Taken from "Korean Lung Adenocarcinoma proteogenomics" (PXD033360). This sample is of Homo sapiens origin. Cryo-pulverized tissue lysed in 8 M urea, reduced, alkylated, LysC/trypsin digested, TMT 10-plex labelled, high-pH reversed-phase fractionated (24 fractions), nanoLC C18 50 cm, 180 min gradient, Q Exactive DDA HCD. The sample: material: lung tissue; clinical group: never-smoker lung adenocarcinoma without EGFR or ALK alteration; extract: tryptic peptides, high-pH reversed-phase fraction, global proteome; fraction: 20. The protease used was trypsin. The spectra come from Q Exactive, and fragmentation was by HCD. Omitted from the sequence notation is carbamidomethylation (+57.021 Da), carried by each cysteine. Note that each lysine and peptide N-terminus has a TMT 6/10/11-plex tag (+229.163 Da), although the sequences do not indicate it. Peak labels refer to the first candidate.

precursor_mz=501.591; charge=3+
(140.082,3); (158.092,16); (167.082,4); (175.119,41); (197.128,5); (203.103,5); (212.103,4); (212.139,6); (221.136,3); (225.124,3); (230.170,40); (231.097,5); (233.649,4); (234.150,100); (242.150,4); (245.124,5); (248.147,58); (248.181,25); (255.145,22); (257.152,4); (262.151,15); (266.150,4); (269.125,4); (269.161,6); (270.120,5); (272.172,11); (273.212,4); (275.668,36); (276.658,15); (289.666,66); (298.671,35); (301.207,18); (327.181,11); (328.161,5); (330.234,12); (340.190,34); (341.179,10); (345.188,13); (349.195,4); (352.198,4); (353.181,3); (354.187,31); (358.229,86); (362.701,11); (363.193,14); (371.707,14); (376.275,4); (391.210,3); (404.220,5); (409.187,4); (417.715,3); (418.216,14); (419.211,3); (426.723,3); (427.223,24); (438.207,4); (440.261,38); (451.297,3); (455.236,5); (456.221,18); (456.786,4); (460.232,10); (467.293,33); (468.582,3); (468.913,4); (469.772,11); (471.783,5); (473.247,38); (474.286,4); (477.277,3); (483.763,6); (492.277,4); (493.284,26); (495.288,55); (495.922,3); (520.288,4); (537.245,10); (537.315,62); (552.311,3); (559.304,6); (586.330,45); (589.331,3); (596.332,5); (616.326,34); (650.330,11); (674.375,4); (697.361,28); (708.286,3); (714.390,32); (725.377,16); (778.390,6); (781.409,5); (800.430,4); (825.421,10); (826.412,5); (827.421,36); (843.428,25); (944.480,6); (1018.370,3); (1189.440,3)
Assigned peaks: 175.119 [y1], 262.151 [y2], 409.187 [y3], 537.245 [y4], 269.125 [y4^2], 650.330 [y5], 778.390 [y6], 301.207 [b1], 358.229 [b2], 495.288 [b3], 248.147 [b3^2], 596.332 [b4], 298.671 [b4^2], 725.377 [b5], 363.193 [b5^2], 427.223 [b6^2], 483.763 [b7^2], 158.092 [y1-NH3], 245.124 [y2-NH3], 345.188 [y3-CH4SO], 473.247 [y4-CH4SO], 586.330 [y5-CH4SO], 714.390 [y6-CH4SO], 843.428 [y7-CH4SO], 944.480 [y8-CH4SO], 477.277 [b3-H2O], 289.666 [b4-H2O^2], 354.187 [b5-H2O^2], 418.216 [b6-H2O^2], 273.212 [a1], 330.234 [a2], 467.293 [a3], 230.170 [whole tag]
Suggested sequence: AGHTEQLQM[+15.9949]SR [very high]
PTMs: oxidation on M9
Molecular formula: C58[13C]4H104N19[15N]O21S
Backbone bonds with an ion: 10 of 10
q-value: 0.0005
Protein match: Keratin, type I cytoskeletal 19 (KRT19, P08727)
Location: 283-293
Observed mass: 1501.751 Da
Cleavage: one end was not made by the enzyme
Stretches of unproven order: none